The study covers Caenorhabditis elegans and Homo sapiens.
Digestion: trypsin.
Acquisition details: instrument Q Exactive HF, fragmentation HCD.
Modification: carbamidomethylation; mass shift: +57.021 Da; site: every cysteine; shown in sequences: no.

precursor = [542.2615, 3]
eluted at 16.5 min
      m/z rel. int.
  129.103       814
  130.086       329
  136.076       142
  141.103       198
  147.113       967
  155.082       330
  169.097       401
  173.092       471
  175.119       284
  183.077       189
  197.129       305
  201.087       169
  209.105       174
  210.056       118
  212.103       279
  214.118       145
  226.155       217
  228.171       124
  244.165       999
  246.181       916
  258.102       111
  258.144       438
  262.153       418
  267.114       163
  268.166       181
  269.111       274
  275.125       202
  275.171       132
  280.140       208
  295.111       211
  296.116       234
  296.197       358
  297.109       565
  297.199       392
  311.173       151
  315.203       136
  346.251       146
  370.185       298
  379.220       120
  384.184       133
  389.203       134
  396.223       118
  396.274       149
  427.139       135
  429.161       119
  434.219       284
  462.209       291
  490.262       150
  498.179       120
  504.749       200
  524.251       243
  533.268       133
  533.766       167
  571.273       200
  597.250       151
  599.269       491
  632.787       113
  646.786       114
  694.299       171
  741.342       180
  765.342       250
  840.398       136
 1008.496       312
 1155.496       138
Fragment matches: 147.113 y1 +K, 244.165 y2 +P, 315.203 y3 +A, 741.342 y6 +CEH, 840.398 y7 +V, 1008.496 y9 +PA, 504.749 y9^2, 201.087 b2 +EA, 129.103 y1-H2O, 130.086 y1-NH3, 226.155 y2-H2O, 183.077 b2-H2O, 462.209 b5-H2O, 599.269 b6-H2O, 384.184 b8-H2O^2, 1155.496 b11-H2O, 646.786 b12-H2O^2, 173.092 a2, 214.118 int AAA, 268.166 int PAV, 280.140 int AAH, 427.139 int CEH, 498.179 int CEHA, 694.299 int PAVCEH
Match: EAAAHHPAVCEHAPK
Confidence in the match: very strong, 99%
Mods: only the fixed ones
Monoisotopic mass: 1623.7576 Da
Precursor error: +3.1 ppm
Intensity explained: 43%
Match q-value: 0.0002
Protein: CCHC-type domain-containing protein (CELE_F15D4.5, Q93513)
Species: Caenorhabditis elegans
Observed mass: 1623.763 Da